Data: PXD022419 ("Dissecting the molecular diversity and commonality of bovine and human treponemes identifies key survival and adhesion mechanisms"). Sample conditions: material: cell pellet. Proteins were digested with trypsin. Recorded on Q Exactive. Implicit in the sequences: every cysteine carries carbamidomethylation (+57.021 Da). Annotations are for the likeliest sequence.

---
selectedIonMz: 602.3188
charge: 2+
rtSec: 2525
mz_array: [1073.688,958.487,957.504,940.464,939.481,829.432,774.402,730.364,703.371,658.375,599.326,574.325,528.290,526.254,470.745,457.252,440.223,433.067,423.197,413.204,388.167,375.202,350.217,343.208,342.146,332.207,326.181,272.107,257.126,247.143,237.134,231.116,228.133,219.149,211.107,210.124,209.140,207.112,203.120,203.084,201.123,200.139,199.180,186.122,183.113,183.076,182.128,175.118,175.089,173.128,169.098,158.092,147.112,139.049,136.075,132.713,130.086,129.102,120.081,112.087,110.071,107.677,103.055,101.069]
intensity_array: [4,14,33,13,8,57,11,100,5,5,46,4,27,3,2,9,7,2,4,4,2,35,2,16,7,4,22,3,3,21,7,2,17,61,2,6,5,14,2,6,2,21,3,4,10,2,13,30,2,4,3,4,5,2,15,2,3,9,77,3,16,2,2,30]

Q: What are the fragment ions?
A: 175.118 y1, 343.208 y3, 457.252 y4, 528.290 y5, 599.326 y6, 730.364 y7, 829.432 y8, 957.504 y9, 247.143 b2, 375.202 b3, 958.487 b9, 158.092 y1-NH3, 326.181 y3-NH3, 440.223 y4-NH3, 940.464 b9-H2O, 219.149 a2, 169.098 int. PA, 175.089 int. MA-CO, 200.139 int. VQ-CO, 203.084 int. MA, 203.120 int. VM-CO, 228.133 int. VQ, 231.116 int. VM, 257.126 int. AAN, 388.167 int. MAAN, 101.069 Q immonium, 112.087 R-NH3 immonium, 120.081 F immonium

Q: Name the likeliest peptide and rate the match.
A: FVQVMAANPAR
Confidence in the match: near certain, 99%